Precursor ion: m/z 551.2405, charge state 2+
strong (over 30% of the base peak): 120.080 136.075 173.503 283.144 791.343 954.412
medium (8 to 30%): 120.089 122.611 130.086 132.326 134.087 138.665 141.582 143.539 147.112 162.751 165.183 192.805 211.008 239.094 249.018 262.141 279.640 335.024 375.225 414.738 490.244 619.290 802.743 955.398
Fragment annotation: {"y1 +K": 147.112, "y2 +D": 262.141, "y3 +L": 375.225, "y4 +D": 490.244, "y5 +E": 619.290, "y7 +GD": 791.343, "y8 +Y": 954.412, "y1-NH3": 130.086, "a2": 283.144, "imm F": 120.080, "imm Y": 136.075}
Match: FYGDEDLDK (prob. 99%)
Modifications: none | Molecular formula: C49H68N10O19 | Mass error: +0.2 ppm | Intensity explained: 60% | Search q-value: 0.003

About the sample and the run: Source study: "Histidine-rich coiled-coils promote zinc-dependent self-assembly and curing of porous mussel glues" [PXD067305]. The material is from Mytilus edulis. For digestion, trypsin was used. Acquisition was done on Orbitrap Fusion.